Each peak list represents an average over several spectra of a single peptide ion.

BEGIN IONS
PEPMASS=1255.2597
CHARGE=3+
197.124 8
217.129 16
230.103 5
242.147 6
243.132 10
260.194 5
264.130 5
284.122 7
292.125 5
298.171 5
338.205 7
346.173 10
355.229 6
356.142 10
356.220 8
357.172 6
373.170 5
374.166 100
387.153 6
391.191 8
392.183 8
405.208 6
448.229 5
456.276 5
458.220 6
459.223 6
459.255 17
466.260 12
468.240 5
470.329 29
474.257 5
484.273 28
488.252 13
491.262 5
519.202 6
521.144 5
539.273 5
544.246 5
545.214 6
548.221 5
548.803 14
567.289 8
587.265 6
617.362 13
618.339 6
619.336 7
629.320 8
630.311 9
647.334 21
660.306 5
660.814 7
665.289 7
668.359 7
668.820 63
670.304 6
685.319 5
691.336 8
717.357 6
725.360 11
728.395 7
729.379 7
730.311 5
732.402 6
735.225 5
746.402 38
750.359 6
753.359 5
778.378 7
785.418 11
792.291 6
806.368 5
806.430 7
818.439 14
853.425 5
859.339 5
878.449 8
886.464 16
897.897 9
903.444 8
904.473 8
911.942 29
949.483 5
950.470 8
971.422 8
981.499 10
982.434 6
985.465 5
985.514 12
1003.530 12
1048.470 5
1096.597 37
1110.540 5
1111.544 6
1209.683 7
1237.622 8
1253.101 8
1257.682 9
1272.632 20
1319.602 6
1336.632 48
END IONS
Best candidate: ELLQYVGTVEEDM(ox)VDGFPFEIPEEYSNM(ox)PLLK
Confidence: 99%
Formula: C170H255N35O57S2
Explained intensity: 59%
Bonds covered: 15 of 31
Residues whose order the peaks leave open: E1-L2, L3-Q4, G7-T8, E10-F17, P18-E20, P22-E23, S26-N27, P29-L30, L31-K32
Interpreted peaks: 242.147: int(LQ), 243.132: b2, 260.194: y2, 264.130: int(QY-CO), 292.125: int(QY), 338.205: b3-H2O, 355.229: int(LLQ), 356.142: int(PEE), 374.166: int(PFE), 391.191: int(QYV), 405.208: int(LQY), 456.276: a4, 466.260: b4-H2O, 470.329: y4, 484.273: b4, 519.202: int(PEEY), 521.144: int(EEDM(ox)), 617.362: y5, 619.336: a5, 629.320: b5-H2O, 630.311: b5-NH3, 647.334: b5, 660.306: y11-NH3^2, 660.814: y11-NH3^2 M+1, 668.820: y11^2, 725.360: y12^2, 728.395: b6-H2O, 729.379: b6-NH3, 746.402: b6, 785.418: b7-H2O, 818.439: y7, 886.464: b8-H2O, 904.473: b8, 911.942: y15^2, 981.499: y8, 1003.530: b9, 1110.540: y9, 1111.544: y9 M+1, 1272.632: y11-CH4SO, 1319.602: y11-NH3, 1336.632: y11

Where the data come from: Organism of origin: Zea mays. Dissociation method: CID.